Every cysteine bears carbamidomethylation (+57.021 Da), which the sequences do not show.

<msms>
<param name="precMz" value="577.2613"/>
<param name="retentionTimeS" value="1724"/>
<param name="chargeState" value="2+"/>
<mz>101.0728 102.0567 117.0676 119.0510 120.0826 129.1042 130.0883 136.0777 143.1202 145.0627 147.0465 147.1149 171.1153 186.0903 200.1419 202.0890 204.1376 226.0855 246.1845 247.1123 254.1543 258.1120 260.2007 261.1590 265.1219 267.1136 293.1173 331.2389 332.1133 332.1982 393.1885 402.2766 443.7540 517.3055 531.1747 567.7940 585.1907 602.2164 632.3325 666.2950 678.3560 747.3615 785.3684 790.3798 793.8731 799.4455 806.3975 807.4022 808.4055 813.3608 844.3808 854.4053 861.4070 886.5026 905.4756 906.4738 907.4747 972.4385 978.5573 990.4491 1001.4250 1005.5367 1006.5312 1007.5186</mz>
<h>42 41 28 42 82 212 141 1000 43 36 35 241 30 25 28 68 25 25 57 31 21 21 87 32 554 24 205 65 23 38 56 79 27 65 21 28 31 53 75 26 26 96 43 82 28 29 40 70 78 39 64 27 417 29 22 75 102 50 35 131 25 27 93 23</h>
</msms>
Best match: YENDDDAALK, probability 99%
Mods: none
Theoretical neutral mass: 1152.4935 Da
Precursor error: +12.6 ppm
Intensity explained: 65%
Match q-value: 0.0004
Protein match: ABC transporter ATP-binding protein/permease (MX635_11705, A0AAW8RHD1)
Residues: 339-348
Organism: Carnobacterium divergens
Neutral mass: 1152.508 Da
Identified fragments: Imm-Y (136.0777), a2 (265.1219), y8 (861.4070), y1 (147.1149), y1-18 (129.1042), b2 (293.1173), y1-17 (130.0883), y9 (990.4491), y7 (747.3615), y2 (260.2007), y4 (402.2766), y6 (632.3325), y5 (517.3055), y3 (331.2389), y8-17 (844.3808), y9-18 (972.4385), Imm-E (102.0567), DAA internal (258.1120)
Looks chimeric with: GSSDRYFQGGTNEANK (3+), giving b2 (145.0627), y2 (261.1590), y3 (332.1982), b6 (666.2950), y8 (790.3798), b7 (813.3608)

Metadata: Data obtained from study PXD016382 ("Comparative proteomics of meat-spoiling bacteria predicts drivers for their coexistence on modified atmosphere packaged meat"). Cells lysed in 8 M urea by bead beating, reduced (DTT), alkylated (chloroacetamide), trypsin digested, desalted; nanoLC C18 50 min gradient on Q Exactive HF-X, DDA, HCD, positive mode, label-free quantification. The sample: material: bacterial cells; medium: meat simulation medium; time: exponential growth phase. The digest was prepared with trypsin. Acquisition details: instrument Q Exactive HF-X, fragmentation HCD.